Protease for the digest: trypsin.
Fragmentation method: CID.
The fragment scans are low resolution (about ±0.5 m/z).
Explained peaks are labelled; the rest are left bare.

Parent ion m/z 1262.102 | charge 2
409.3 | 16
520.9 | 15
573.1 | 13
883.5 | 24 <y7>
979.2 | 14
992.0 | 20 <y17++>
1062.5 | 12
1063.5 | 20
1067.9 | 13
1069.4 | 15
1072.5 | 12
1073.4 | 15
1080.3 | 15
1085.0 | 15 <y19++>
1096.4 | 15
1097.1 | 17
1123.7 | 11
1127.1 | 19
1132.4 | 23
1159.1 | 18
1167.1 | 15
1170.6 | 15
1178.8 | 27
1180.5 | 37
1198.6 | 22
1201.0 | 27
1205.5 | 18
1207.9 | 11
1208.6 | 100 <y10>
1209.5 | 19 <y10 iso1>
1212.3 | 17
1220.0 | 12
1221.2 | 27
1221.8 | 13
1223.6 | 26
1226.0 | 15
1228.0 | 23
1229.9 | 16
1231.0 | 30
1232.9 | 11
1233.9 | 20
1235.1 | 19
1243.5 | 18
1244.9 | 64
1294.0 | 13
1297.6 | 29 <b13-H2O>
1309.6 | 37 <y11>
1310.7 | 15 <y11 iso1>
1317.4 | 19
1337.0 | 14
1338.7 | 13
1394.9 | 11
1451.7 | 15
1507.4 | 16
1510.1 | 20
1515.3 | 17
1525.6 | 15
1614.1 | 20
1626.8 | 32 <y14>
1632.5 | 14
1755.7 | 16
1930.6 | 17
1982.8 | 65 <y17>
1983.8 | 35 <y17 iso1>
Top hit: AGILVSPMQSTETPLDFDDMEVK
ID confidence: probable, 90%
Next best: nothing close
Mods: none; Elemental formula: C109H175N25O39S2; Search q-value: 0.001; Precursor neutral mass: 2522.189 Da